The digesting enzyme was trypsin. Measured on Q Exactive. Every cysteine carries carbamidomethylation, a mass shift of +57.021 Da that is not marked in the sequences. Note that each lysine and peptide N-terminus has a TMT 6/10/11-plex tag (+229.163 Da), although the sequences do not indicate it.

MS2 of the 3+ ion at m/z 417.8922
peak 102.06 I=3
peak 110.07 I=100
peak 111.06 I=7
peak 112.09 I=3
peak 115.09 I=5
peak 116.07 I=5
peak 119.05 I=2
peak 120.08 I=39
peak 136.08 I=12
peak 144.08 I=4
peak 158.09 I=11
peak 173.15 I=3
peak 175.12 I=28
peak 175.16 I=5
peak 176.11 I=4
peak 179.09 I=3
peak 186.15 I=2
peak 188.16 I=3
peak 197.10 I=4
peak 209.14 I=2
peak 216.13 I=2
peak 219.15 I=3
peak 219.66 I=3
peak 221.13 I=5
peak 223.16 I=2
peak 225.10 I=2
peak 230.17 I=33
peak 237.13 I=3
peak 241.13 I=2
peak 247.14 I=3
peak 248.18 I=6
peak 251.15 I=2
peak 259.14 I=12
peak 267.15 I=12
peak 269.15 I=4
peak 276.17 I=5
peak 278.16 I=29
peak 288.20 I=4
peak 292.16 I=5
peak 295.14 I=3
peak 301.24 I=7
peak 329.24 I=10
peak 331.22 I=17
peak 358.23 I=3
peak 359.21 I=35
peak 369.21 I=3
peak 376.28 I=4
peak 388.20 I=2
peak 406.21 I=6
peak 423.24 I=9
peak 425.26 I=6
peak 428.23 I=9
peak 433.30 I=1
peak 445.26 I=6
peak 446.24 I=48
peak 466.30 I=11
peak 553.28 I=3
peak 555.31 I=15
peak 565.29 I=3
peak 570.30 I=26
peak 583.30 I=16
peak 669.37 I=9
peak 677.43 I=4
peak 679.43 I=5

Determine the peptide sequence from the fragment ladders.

Neutral mass 1250.655 Da (precursor m/z 417.8922, 3+).

y series read C-terminus first; origin at water plus a proton (19.018):
y1 175.12: +156.10 = R
y2 276.17: +101.05 = T
y3 423.24: +147.07 = F
y4 570.30: +147.06 = F
y5 669.37: +99.07 = V
Intact peptide (MH+) less the final y ion: 582.29 = a gap that this step does not resolve

b series, N-terminal residue first, counted from a proton (1.007):
b1 359.21: +358.20 = E with the terminal +229.16
b2 446.24: +87.03 = S
b3 583.30: +137.06 = H

The spectrum is assigned to ESHVFFTR, calculated mass 1250.661 Da.

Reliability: very high
Annotation: y(1) at 175.12, y(2) at 276.17, y(3) at 423.24, y(4) at 570.30, y(5) at 669.37, b(1) at 359.21, b(2) at 446.24, b(3) at 583.30, b(3)²⁺ at 292.16, y(1)-NH3 at 158.09, y(2)-NH3 at 259.14, y(3)-NH3 at 406.21, y(4)-NH3 at 553.28, b(2)-H2O at 428.23, b(3)-H2O at 565.29, a(1) at 331.22, a(3) at 555.31, int. SH-CO at 197.10, int. HV-CO at 209.14, int. VF-CO at 219.15, int. SH at 225.10, int. HV at 237.13, int. VF at 247.14, int. FF-CO at 267.15, int. FF at 295.14, imm E at 102.06, imm H at 110.07, imm R-NH3 at 112.09, imm F at 120.08, intact tag at 230.17